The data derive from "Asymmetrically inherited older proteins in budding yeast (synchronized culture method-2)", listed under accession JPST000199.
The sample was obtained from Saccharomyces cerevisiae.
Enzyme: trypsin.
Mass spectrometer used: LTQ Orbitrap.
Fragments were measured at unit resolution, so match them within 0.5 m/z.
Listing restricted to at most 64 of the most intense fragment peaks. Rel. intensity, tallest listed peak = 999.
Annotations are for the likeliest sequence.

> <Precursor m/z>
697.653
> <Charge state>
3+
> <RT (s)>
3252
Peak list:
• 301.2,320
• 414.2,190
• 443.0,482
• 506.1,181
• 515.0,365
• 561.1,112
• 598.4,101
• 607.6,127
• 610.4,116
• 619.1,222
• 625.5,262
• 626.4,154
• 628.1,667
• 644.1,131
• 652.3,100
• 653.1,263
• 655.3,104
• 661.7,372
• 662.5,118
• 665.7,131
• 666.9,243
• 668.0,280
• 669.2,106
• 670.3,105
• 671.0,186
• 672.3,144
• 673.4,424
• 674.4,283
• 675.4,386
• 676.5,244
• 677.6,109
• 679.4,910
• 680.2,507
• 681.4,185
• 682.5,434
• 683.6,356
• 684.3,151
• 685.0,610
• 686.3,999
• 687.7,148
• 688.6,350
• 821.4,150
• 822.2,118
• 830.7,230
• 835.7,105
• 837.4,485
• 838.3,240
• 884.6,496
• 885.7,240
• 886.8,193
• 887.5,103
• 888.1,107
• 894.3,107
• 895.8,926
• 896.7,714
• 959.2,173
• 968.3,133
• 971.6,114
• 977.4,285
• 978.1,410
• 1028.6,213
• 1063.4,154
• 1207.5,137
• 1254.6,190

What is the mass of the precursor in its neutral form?
In daltons, 2089.937, from (m/z − 1.00728) × 3.

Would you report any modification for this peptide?
Yes. Mods: a heavy SILAC label on R17.

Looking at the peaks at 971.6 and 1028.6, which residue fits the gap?
They sit 57.0 apart, and that matches glycine (G) (residue mass 57.0).

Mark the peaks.
b2: 301.2
b3-H2O: 414.2
y7++: 443.0
y9++: 515.0
b4 or b9++: 561.1
y11++: 628.1
b11++: 653.1
b5-H2O: 672.3
y5: 673.4
y14++: 830.7
b14++: 835.7
b6: 837.4
b6 iso1: 838.3
y7: 884.6
y7 iso1: 885.7
y15++: 895.8
y8: 971.6
y16++: 977.4
y9: 1028.6
b8: 1063.4
b10: 1207.5
y11: 1254.6

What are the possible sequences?
HYMEEFPEGSPNNHLQR[Label:13C(6)] (firm)